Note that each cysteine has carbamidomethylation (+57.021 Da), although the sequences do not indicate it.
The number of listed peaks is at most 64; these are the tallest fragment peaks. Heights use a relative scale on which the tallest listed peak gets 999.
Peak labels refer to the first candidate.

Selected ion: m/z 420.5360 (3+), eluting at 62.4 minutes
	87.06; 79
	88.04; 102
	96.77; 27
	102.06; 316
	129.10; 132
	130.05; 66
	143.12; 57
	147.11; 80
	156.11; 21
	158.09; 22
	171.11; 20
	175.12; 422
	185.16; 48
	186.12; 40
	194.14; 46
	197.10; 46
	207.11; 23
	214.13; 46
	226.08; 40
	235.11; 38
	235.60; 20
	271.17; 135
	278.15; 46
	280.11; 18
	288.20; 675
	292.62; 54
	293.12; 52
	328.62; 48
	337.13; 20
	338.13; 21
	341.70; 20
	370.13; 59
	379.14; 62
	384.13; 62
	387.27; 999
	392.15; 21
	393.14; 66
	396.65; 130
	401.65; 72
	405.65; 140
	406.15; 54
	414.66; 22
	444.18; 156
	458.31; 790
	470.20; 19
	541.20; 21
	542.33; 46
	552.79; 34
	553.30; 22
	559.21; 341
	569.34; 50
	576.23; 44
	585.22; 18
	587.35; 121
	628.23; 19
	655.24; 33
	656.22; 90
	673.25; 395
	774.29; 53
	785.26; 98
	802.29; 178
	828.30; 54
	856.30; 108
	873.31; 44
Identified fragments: {"y(1)": 175.12, "y(2)": 288.20, "y(3)": 387.27, "y(3)²⁺": 194.14, "y(4)": 458.31, "y(5)": 587.35, "b(2)": 214.13, "b(4)": 444.18, "b(5)": 559.21, "b(5)²⁺": 280.11, "b(6)": 673.25, "b(6)²⁺": 337.13, "b(7)": 802.29, "b(7)²⁺": 401.65, "y(1)-NH3": 158.09, "y(2)-NH3": 271.17, "y(5)-H2O": 569.34, "b(2)-NH3": 197.10, "b(5)-H2O": 541.20, "b(6)-H2O": 655.24, "b(6)-NH3": 656.22, "b(6)-NH3²⁺": 328.62, "b(7)-NH3": 785.26, "b(7)-NH3²⁺": 393.14, "b(8)-NH3": 856.30, "internal-AV-CO": 143.12, "internal-AV": 171.11, "imm. N": 87.06, "imm. D": 88.04, "imm. E": 102.06}
Plausible peptides:
* GRDDDNEAVIR (confidence 0.99)
Elemental formula: C49H82N18O21 | Mass error: -3.2 ppm | Intensity explained: 77% | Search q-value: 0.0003 | Precursor neutral mass: 1258.586 Da

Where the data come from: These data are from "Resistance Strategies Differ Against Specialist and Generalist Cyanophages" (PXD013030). Recorded for this sample: organism: Synechococcus; treatment: cyanophage infection. Digestion: trypsin. Precursors were fragmented using HCD; instrument: Q Exactive.